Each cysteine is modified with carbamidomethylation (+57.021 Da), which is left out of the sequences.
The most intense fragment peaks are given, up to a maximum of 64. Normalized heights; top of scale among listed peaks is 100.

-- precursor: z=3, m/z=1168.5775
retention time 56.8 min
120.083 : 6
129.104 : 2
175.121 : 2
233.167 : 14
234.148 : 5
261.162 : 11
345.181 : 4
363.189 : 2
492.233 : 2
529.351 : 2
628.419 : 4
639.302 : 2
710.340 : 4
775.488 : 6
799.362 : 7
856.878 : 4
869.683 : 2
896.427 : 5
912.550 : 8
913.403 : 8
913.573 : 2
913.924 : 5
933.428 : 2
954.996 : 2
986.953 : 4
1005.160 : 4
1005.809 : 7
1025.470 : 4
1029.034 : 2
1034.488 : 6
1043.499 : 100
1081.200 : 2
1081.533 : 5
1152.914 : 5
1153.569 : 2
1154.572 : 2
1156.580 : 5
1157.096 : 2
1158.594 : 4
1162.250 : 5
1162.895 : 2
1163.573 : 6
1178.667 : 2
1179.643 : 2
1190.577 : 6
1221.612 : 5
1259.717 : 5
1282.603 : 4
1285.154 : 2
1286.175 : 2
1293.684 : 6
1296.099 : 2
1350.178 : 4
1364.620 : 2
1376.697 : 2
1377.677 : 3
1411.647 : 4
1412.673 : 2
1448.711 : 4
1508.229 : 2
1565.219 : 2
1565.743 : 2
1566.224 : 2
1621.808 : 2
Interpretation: N(deam)LDIGQVYKETRLFLDGEEEKEWAFEESK, probability 0.70; alternatively NLDIGQ(deam)VYKETRLFLDGEEEKEWAFEESK, probability 0.25
Localization is not certain.
What each peak is (top candidate): [(1043.499, "y17++"), (233.167, "internal LF-CO"), (261.162, "internal LF"), (913.403, "y15++"), (799.362, "y13++"), (1034.488, "y17-H2O++"), (120.083, "imm. F"), (1163.573, "y19-NH3++"), (896.427, "y7"), (234.148, "y2"), (345.181, "y3-H2O"), (1411.647, "y11"), (710.340, "y6"), (1025.470, "y8"), (986.953, "y16++"), (1282.603, "y10"), (856.878, "y14++"), (492.233, "y4"), (1154.572, "y9 iso1"), (639.302, "y5"), (1162.895, "p-NH3+++"), (129.104, "y1-H2O"), (1153.569, "y9"), (363.189, "y3")]

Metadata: The material is from Homo sapiens. Fragmentation | HCD.